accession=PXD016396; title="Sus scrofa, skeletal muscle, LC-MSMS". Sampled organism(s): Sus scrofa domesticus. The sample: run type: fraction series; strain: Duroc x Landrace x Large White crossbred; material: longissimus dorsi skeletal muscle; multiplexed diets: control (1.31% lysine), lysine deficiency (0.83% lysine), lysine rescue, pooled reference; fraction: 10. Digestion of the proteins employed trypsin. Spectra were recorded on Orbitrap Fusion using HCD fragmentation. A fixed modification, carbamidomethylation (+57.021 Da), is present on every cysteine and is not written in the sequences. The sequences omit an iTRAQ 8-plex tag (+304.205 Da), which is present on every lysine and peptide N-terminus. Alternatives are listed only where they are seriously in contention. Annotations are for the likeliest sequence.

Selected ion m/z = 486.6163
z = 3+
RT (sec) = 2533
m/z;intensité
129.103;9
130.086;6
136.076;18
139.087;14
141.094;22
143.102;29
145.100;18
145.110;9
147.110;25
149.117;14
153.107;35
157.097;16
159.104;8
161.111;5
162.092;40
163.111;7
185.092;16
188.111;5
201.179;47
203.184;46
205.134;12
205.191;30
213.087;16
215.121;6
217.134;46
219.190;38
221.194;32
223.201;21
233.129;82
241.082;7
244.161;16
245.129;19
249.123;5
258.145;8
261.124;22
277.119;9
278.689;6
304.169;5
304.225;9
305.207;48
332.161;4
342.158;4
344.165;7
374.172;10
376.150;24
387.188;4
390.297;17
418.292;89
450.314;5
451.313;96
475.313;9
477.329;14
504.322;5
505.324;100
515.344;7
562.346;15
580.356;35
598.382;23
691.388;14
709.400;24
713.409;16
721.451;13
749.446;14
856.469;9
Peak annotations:
| m/z | ion |
|---|---|
| 451.31 | y1 |
| 580.36 | y2 |
| 709.40 | y3 |
| 856.47 | y4 |
| 418.29 | b1 |
| 505.32 | b2 |
| 749.45 | b4 |
| 562.35 | y2-H2O |
| 691.39 | y3-H2O |
| 390.30 | a1 |
| 477.33 | a2 |
| 721.45 | a4 |
| 332.16 | internal SPF |
Proposed sequence: ISPFEEK
Certainty: 99%
Molecular formula: C53[13C]14H108N14[15N]2O19
Monoisotopic mass: 1456.8387 Da
Bond coverage: 6 of 6